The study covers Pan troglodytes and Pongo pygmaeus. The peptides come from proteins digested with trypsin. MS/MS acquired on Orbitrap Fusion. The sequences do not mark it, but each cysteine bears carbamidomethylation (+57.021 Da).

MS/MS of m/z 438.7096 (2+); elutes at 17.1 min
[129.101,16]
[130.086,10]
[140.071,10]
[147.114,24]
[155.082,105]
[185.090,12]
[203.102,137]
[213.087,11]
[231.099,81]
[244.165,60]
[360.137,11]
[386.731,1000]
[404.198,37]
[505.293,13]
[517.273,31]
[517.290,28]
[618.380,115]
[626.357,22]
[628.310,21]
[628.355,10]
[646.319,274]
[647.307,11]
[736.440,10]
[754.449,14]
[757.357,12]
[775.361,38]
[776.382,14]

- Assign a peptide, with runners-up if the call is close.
  TEEICPK
Confidence: 0.95
Other possibilities: TEELCPK, 0.05

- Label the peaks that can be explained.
  646.319 y5, 203.102 a2, 231.099 b2, 244.165 y2, 775.361 y6, 404.198 y3, 517.273 y4, 147.114 y1, 628.310 y5-H2O, 129.101 y1-H2O, 757.357 y6-H2O, 360.137 b3, 213.087 b2-H2O, 130.086 y1-NH3

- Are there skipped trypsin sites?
  None were missed.